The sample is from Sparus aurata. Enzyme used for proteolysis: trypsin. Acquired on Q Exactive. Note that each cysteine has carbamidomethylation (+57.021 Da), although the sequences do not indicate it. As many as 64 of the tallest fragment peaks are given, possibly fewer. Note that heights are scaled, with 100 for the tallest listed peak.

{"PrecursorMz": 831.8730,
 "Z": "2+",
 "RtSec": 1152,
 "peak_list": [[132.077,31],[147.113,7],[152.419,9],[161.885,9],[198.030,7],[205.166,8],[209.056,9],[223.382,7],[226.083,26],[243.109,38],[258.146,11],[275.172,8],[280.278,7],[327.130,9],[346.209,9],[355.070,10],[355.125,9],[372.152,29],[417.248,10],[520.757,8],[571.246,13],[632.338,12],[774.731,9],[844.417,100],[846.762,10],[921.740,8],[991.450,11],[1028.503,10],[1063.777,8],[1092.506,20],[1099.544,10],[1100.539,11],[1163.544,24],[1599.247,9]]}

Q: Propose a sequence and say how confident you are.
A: NQEQATM(+15.99)PDNTAAQK (almost certain, 99%)

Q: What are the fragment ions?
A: y1+ 147.113; b2-NH3+ 226.083; b2+ 243.109; y2-NH3+ 258.146; y2+ 275.172; int(PDN) 327.130; y3+ 346.209; b3-NH3+ 355.125; b3+ 372.152; y4+ 417.248; b5+ 571.246; y6+ 632.338; y8+ 844.417; y9+ 991.450; y10-CH4SO+ 1028.503; y10+ 1092.506; y11-CH4SO+ 1099.544; y11-CH4SO+ M+1 1100.539; y11+ 1163.544